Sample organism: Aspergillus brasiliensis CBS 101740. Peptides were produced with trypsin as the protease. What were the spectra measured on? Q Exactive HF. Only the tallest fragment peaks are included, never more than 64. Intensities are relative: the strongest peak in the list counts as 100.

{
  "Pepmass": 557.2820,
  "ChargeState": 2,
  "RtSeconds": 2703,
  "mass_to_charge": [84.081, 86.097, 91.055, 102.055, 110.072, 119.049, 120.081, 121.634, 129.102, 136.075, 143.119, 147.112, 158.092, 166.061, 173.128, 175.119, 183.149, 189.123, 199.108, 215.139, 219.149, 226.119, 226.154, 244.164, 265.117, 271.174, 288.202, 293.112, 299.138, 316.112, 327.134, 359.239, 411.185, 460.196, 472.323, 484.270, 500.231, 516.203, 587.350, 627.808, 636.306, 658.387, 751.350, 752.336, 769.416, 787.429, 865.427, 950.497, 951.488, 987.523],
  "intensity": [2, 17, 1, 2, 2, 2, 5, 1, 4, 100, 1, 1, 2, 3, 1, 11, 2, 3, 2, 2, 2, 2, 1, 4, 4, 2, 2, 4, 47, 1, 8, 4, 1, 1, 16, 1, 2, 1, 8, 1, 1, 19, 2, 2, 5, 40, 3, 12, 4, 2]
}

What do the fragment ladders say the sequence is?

The precursor m/z of 557.2820 at charge 2+ translates to a neutral mass of 1112.549 Da.

In the y series, reading runs from the C-terminus and begins at water plus a proton (19.018):
y1 175.119: +156.101 = R
y2 288.202: +113.083 = L/I
y3 359.239: +71.037 = A
y4 472.323: +113.084 = L/I
y5 587.350: +115.027 = D
y6 658.387: +71.037 = A
y7 787.429: +129.042 = E
y8 950.497: +163.068 = Y
The last y ion falls 163.06 short of MH+, which corresponds to Y

Assigned peptide YYEADLALR, theoretical mass 1112.550 Da. Caveat: nothing in these steps tells L from I.

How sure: firm
Assigned peaks:
136.075  Imm-Y
299.138  a2
787.429  y7
658.387  y6
86.097  Imm-L/I
472.323  y4
950.497  y8
175.119  y1
587.350  y5
327.134  b2
769.416  y7-H2O
265.117  int YE-CO
359.239  y3
293.112  int YE
288.202  y2
271.174  y2-NH3
158.092  y1-NH3
102.055  Imm-E
316.112  int EAD